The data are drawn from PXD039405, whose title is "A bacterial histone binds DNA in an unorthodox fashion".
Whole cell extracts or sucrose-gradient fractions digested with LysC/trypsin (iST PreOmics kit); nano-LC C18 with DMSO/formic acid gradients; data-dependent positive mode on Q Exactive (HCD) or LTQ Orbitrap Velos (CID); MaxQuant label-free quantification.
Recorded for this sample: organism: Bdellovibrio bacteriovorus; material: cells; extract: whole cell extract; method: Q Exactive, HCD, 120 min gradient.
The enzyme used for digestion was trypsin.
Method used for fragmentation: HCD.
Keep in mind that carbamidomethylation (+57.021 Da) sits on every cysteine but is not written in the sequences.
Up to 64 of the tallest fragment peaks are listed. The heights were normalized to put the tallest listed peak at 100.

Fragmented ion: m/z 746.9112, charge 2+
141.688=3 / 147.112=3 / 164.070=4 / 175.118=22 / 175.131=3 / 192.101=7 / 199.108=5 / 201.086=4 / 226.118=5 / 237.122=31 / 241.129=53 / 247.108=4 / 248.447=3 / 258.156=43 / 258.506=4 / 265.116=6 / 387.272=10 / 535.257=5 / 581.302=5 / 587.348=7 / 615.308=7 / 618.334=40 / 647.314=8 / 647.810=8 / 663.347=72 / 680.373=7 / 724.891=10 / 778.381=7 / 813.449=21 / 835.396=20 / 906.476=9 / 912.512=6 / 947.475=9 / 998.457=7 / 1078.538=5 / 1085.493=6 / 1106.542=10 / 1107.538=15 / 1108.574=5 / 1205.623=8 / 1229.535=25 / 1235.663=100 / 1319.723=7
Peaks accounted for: 175.118 y1, 387.272 y3, 587.348 y5, 813.449 y7, 912.512 y8, 1235.663 y11, 618.334 y11++, 258.156 b2, 581.302 b5, 680.373 b6, 906.476 b8, 1106.542 b10, 1205.623 b11, 241.129 b2-NH3, 663.347 b6-NH3, 201.086 internal-EA
Best hit: TRPPEVPEAEVLR, confident
Modifications: none | Elemental formula: C65H109N19O21 | Explained intensity: 65% | Bond coverage: 7 of 12 | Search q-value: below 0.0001 | Protein: Transcription termination/antitermination protein NusG (nusG, A0A162GHP5) | Position in protein: 94-106 | Precursor neutral mass: 1491.808 Da